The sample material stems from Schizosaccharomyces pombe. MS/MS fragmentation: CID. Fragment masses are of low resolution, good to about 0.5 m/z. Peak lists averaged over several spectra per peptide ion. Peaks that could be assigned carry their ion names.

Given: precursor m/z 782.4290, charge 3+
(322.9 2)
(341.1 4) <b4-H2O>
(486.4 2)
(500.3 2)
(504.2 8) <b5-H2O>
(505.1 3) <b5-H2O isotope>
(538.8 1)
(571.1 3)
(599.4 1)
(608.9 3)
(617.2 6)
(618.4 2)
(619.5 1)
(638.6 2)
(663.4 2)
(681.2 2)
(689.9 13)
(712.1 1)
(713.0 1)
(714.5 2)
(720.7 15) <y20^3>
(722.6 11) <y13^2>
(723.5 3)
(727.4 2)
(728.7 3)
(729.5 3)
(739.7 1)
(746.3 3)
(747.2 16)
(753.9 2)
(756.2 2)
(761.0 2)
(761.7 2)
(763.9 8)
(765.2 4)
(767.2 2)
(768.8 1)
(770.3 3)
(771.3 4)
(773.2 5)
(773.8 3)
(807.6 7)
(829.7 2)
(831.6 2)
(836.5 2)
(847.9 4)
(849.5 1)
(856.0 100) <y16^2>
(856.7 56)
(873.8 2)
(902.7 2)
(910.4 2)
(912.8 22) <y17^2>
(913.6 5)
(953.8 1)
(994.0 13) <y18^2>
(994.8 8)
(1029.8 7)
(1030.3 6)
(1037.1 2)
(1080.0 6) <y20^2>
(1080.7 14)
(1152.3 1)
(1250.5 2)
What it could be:
1. SVTAYIPGIGHNAQEHAVVLLR	strong, 90%
Formula: C105H169N31O30; Bond coverage: 5 of 21; Source protein: Small ribosomal subunit protein uS12m (mrps12, O14182); Species: Schizosaccharomyces pombe